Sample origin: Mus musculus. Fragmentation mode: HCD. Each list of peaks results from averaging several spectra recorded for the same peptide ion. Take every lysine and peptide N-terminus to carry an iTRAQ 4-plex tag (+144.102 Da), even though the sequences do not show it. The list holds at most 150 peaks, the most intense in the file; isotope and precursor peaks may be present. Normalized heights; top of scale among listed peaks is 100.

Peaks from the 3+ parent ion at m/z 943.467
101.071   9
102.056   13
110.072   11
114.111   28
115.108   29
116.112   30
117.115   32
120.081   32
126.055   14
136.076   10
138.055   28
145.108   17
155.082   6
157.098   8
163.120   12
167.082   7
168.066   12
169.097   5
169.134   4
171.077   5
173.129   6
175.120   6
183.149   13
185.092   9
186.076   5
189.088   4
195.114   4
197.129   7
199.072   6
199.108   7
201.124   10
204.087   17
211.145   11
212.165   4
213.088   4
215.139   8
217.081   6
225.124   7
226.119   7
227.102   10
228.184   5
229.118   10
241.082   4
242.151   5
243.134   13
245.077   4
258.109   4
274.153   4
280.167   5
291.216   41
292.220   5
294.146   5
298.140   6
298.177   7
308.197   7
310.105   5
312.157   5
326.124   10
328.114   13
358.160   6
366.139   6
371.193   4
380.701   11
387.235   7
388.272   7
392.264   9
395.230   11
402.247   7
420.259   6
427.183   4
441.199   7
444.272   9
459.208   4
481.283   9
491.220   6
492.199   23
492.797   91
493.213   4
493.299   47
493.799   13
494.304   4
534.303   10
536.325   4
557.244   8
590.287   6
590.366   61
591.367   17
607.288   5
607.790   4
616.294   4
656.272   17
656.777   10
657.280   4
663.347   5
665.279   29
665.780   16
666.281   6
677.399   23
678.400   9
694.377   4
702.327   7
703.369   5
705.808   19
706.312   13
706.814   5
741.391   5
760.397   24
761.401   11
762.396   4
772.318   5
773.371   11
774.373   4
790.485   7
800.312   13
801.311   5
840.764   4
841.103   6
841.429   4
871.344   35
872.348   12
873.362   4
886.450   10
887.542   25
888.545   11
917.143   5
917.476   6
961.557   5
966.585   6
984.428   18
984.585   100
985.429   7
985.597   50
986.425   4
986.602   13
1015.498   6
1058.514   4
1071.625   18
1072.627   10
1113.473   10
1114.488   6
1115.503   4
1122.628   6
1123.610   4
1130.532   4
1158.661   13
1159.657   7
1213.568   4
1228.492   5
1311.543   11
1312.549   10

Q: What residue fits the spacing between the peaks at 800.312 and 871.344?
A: Here the gap is 71.032, a match for alanine (A) with its residue mass of 71.037.

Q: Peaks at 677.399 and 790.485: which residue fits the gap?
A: It works out to 113.086, which fits leucine or isoleucine (L/I) (residue mass 113.084).

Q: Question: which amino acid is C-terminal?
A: Lysine, symbol K.

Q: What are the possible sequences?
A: T[+79.9663]PS[+79.9663]PLALEDTVELSSPPLSPTTK
Assignment confidence: 0.99

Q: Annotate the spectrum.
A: 291.216 y1, 392.264 y2, 590.366 y4, 677.399 y5, 790.485 y6, 887.542 y7, 444.272 y7^2, 984.585 y8, 492.797 y8^2, 1071.625 y9, 536.325 y9^2, 1158.661 y10, 326.124 b1, 800.312 b5, 871.344 b6, 984.428 b7, 1113.473 b8, 1228.492 b9, 387.235 y6-17^2, 966.585 y8-18, 492.199 b3-98, 702.327 b5-98, 773.371 b6-98, 886.450 b7-98, 1015.498 b8-98, 1130.532 b9-98, 1311.543 b10-18, 772.318 a5, 157.098 internal SP-28, 167.082 internal SP-18, 173.129 internal TV-28, 183.149 internal PL-28, 185.092 internal SP, 189.088 internal DT-28, 195.114 internal PP, 199.072 internal DT-18, 199.108 internal PT, 201.124 internal TV, 211.145 internal PL, 215.139 internal LE-28, 217.081 internal DT, 225.124 internal LE-18, 229.118 internal VE, 243.134 internal LE, 245.077 internal ED, 280.167 internal PLS-18, 298.177 internal PLS, 308.197 internal PPL, 358.160 internal LED, 395.230 internal SPPL, 459.208 internal LEDT, 102.056 imm E, 145.108 cleaved tag, 114.111 tag reporter, 115.108 tag reporter, 116.112 tag reporter, 117.115 tag reporter, 292.220 y1 13C, 493.299 y8^2 13C, 493.799 y8^2 13C2, 494.304 y8^2 13C3, 591.367 y4 13C, 678.400 y5 13C, 774.373 b6-98 13C, 801.311 b5 13C, 872.348 b6 13C, 873.362 b6 13C2, 888.545 y7 13C, 985.429 b7 13C, 985.597 y8 13C, 986.425 b7 13C2, 986.602 y8 13C2, 1072.627 y9 13C, 1114.488 b8 13C, 1115.503 b8 13C2, 1159.657 y10 13C, 1312.549 b10-18 13C

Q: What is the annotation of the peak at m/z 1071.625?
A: You are looking at y9 at m/z 1071.625, which corresponds to the last 9 residues (SPPLSPTTK), charge 1+.

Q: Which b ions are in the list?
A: b1, b5, b6, b7, b8 and b9.